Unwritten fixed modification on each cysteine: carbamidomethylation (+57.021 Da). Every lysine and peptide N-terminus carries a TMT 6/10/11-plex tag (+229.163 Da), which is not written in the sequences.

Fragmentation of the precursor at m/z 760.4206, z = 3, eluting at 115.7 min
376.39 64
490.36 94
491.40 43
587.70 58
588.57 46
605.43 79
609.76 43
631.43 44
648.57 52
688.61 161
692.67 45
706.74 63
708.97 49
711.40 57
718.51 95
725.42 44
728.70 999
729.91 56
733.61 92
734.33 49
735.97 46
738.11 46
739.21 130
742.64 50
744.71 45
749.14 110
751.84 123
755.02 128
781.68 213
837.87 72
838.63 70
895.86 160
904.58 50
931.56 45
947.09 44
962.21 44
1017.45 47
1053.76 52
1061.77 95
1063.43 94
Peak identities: y1 at 376.39, y2 at 490.36, y3 at 605.43, y4 at 718.51, y5 at 904.58, b7^2 at 631.43, b8^2 at 688.61, b9^2 at 781.68, b11^2 at 895.86
Best hit: KIESEESNWIDNK 99%
Modifications: only the fixed ones
Monoisotopic mass: 2278.2414 Da
Matched intensity: 25%
Bond coverage: 6 of 12
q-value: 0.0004
From protein: Phosphatidylinositol 4-kinase type 2-beta (Pi4k2b, Q8CBQ5)

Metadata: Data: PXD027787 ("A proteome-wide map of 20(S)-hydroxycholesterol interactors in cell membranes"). Sample origin: Mus musculus. Cleaved with trypsin. Fragmented by CID. The fragment scans are low resolution (about ±0.5 m/z).